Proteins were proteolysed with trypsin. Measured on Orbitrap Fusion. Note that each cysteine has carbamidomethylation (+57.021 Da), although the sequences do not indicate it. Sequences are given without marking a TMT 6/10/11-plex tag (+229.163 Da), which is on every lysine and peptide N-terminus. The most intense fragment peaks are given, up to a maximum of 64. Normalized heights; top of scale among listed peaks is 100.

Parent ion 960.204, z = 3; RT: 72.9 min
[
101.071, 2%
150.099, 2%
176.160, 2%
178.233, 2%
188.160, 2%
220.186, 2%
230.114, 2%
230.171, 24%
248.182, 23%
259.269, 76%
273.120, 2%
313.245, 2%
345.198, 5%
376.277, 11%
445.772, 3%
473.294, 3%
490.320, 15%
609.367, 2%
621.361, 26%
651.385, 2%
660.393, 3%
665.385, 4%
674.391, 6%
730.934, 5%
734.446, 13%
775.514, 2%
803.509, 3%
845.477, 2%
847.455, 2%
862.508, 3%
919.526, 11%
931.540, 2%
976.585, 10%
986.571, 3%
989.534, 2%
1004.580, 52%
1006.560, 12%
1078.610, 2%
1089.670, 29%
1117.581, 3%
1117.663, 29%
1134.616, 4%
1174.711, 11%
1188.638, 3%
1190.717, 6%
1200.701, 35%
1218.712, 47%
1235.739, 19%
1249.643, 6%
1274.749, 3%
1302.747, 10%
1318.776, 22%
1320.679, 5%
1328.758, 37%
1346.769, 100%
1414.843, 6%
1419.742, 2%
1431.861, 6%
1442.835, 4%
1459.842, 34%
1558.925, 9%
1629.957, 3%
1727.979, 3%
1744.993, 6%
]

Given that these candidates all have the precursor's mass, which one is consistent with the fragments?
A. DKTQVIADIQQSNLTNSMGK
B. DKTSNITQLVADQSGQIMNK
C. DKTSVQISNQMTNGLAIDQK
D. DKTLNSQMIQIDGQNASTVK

Answer: B
b and y ions matched: 5 for A, 21 for B, 5 for C and 4 for D.

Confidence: confident
What each peak is:
101.071 → imm(Q)
230.114 → internal TQ
230.171 → intact tag
273.120 → internal QSG
345.198 → b1
376.277 → y1
445.772 → b4(2+)
473.294 → y2-NH3
490.320 → y2
621.361 → y3
660.393 → internal KTSN
734.446 → y4
775.514 → a3
803.509 → b3
845.477 → y5-NH3
862.508 → y5
919.526 → y6
976.585 → a5
986.571 → b5-H2O
989.534 → y7-NH3
1004.580 → b5
1006.560 → y7
1089.670 → a6
1117.581 → y8-NH3
1117.663 → b6
1134.616 → y8
1190.717 → a7
1200.701 → b7-H2O
1218.712 → b7
1249.643 → y9
1318.776 → a8
1320.679 → y10
1328.758 → b8-H2O
1346.769 → b8
1419.742 → y11
1442.835 → b9-NH3
1558.925 → b10
1629.957 → b11
1744.993 → b12